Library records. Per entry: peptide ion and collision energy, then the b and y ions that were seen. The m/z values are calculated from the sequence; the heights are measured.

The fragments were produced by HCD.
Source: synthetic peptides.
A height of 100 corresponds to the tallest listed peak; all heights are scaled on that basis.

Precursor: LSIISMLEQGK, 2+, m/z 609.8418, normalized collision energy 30
147.113	14	y1
201.123	44	b2
204.134	9	y2
314.207	25	b3
332.193	11	y3
427.292	6	b4
461.235	15	y4
509.784	3	y9++
514.324	11	b5
574.320	17	y5
645.364	3	b6
705.360	22	y6
792.392	100	y7
905.476	56	y8
1018.560	18	y9
1105.592	13	y10

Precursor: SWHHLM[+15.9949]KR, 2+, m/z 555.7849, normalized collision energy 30
175.119	19	y1
274.119	3	b2
303.214	4	y2
350.700	9	y5++
411.178	37	b3
419.229	100	y6++
450.249	3	y3
512.269	9	y7++
548.236	4	b4
563.333	25	y4
700.392	53	y5
837.451	19	y6
936.451	3	b7

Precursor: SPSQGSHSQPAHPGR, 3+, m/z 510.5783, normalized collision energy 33
185.092	32	b2
233.630	16	y4++
317.675	36	y6++
329.193	49	y3
466.252	26	y4
565.776	31	y11++
629.805	30	y12++
634.342	94	y6
673.321	100	y13++

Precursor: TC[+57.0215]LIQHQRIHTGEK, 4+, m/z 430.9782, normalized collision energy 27
147.113	12	y1
217.616	1	y4++
262.086	24	b2
276.155	1	y2
333.177	5	y3
369.200	7	y9+++
375.170	6	b3
411.886	5	y10+++
420.738	5	y7++
434.225	10	y4
449.581	30	y11+++
482.586	2	b12+++
484.767	16	y8++
487.276	100	y12+++
519.269	2	b8++
525.600	4	b13+++
540.619	68	y13+++
553.297	46	y9++
571.283	3	y5
617.326	54	y10++
644.341	3	b10++
673.868	47	y11++
684.367	1	y6
723.375	1	b12++
730.410	5	y12++
840.469	1	y7
968.527	1	y8

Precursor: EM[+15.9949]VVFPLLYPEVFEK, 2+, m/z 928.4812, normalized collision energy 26
147.113	1	y1
276.155	1	y2
277.085	28	b2
376.154	39	b3
423.224	5	y3
475.222	30	b4
522.292	3	y4
617.840	6	y10++
622.291	13	b5
651.335	1	y5
691.374	8	y11++
719.343	1	b6
748.388	34	y6
832.427	2	b7
911.451	20	y7
945.511	3	b8
1024.535	9	y8
1108.575	2	b9
1137.619	4	y9
1234.672	100	y10
1381.740	45	y11
1433.739	1	b12
1480.809	10	y12
1579.877	5	y13

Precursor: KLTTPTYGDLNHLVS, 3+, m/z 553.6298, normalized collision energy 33
106.050	86	y1
205.118	16	y2
228.134	4	y4++
242.186	13	b2
271.171	5	b5++
321.695	10	b6++
341.698	2	y6++
343.234	18	b3
431.737	3	b8++
444.282	85	b4
455.261	15	y4
489.251	2	b9++
509.254	21	y9++
541.334	10	b5
569.304	15	y5
602.814	2	b11++
608.304	2	y11++
642.382	100	b6
671.344	92	b12++
682.388	10	y6
727.886	27	b13++
777.420	6	b14++
797.415	11	y7
805.445	10	b7
854.437	36	y8
862.467	3	b8
977.494	20	b9
1017.500	11	y9
1090.578	5	b10
1118.548	3	y10
1204.621	48	b11
1341.680	3	b12

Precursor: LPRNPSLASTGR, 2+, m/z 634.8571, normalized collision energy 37
175.119	35	y1
211.144	6	b2
232.140	6	y2
333.188	9	y3
333.190	9	b6++
367.245	22	b3
389.732	3	b7++
394.717	3	y8++
420.220	9	y4
481.288	25	b4
491.257	15	y5
529.789	28	y10++
578.315	36	y11++
604.341	10	y6
665.373	10	b6
691.373	13	y7
778.457	11	b7
788.426	100	y8
849.494	16	b8
902.469	64	y9
936.526	10	b9
1037.574	4	b10
1094.595	13	b11

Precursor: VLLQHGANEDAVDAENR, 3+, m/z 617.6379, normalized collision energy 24
175.119	1	y1
213.160	18	b2
245.124	1	y4++
289.162	5	y2
302.638	1	y5++
326.244	2	b3
352.172	9	y6++
360.214	1	b7++
387.691	3	y7++
417.235	2	b8++
418.204	8	y3
445.204	1	y8++
481.756	5	b9++
489.242	24	y4
509.725	2	y9++
539.270	40	b10++
574.788	32	b11++
591.361	2	b5
604.269	100	y5
624.323	2	b12++
648.383	1	b6
681.836	5	b13++
699.306	4	y13++
703.337	34	y6
719.420	6	b7
763.335	3	y14++
774.374	14	y7
819.877	40	y15++
833.463	4	b8
876.419	10	y16++
889.401	11	y8
962.505	3	b9
1018.444	3	y9
1077.532	9	b10
1132.487	1	y10
1148.569	31	b11
1247.638	1	b12

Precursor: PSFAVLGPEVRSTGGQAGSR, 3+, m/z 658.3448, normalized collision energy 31
175.119	4	y1
185.092	21	b2
332.160	17	b3
403.198	35	b4
488.750	1	y10++
502.266	14	b5
538.284	15	y11++
577.322	1	b11++
615.350	5	b6
632.311	2	y7
651.331	23	y13++
679.842	100	y14++
733.359	1	y8
736.384	91	y15++
785.918	47	y16++
820.391	2	y9
821.437	43	y17++
894.971	36	y18++
898.467	1	b9
938.487	38	y19++

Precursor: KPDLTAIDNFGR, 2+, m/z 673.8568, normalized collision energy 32
175.119	15	y1
226.155	26	b2
341.182	11	b3
379.209	10	y3
454.266	10	b4
493.252	55	y4
555.314	4	b5
608.279	22	y5
609.809	18	y11++
626.351	3	b6
721.363	40	y6
792.400	48	y7
854.462	3	b8
893.448	73	y8
1006.532	68	y9
1121.559	54	y10
1218.611	100	y11

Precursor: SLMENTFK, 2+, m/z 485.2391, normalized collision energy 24
147.113	2	y1
201.123	29	b2
294.181	2	y2
332.164	2	b3
385.181	11	y6++
395.229	1	y3
441.723	4	y7++
461.206	1	b4
509.272	5	y4
638.314	22	y5
676.297	1	b6
769.355	100	y6
882.439	1	y7

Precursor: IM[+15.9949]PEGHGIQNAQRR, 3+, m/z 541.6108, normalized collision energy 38
175.119	15	y1
261.127	11	b2
386.712	2	y6++
471.765	5	y8++
540.294	6	y9++
568.805	31	y10++
633.327	14	y11++
681.853	100	y12++

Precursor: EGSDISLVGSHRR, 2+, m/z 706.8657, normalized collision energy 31
175.119	24	y1
187.071	1	b2
274.103	1	b3
389.130	8	b4
412.746	2	y7++
456.262	4	y8++
468.279	2	y3
502.214	2	b5
512.804	100	y9++
555.311	2	y4
570.318	5	y10++
589.246	1	b6
612.332	7	y5
613.834	4	y11++
642.344	41	y12++
702.330	3	b7
711.401	6	y6
824.485	3	y7
911.517	6	y8
1238.612	10	b12